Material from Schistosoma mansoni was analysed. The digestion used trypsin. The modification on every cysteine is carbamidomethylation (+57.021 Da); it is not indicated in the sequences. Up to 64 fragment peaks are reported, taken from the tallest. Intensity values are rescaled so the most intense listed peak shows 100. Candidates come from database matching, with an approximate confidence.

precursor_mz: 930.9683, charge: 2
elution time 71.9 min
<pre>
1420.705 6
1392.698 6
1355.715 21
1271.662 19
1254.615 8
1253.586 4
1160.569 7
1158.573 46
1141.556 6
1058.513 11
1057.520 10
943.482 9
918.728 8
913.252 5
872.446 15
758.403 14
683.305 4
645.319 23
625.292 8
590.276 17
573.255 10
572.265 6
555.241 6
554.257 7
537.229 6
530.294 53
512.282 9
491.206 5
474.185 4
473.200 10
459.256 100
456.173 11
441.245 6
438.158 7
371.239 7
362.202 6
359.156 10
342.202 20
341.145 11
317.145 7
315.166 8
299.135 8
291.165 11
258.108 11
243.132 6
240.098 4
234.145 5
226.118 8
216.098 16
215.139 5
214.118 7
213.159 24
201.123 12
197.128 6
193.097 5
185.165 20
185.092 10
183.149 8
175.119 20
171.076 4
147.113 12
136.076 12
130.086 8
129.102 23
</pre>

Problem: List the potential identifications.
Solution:
* SSTTNVITNANLDAPAGSK - very high

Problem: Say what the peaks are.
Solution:
147.113: y1
234.145: y2
291.165: y3
362.202: y4
459.256: y5
530.294: y6
645.319: y7
758.403: y8
872.446: y9
943.482: y10
1057.520: y11
1158.573: y12
1271.662: y13
491.206: b5
590.276: b6
129.102: y1-H2O
130.086: y1-NH3
441.245: y5-H2O
512.282: y6-H2O
1141.556: y12-NH3
258.108: b3-H2O
359.156: b4-H2O
473.200: b5-H2O
474.185: b5-NH3
572.265: b6-H2O
573.255: b6-NH3
185.165: VI-CO internal
197.128: IT-H2O internal
213.159: VI internal
214.118: NV internal
215.139: IT internal
216.098: TN internal
226.118: PAG internal
299.135: TTN-H2O internal
315.166: TNV internal
317.145: TTN internal

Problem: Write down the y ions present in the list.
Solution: y1, y2, y3, y4, y5, y6, y7, y8, y9, y10, y11, y12 and y13.

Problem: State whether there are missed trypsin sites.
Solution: It has none.

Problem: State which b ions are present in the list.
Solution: b5 and b6.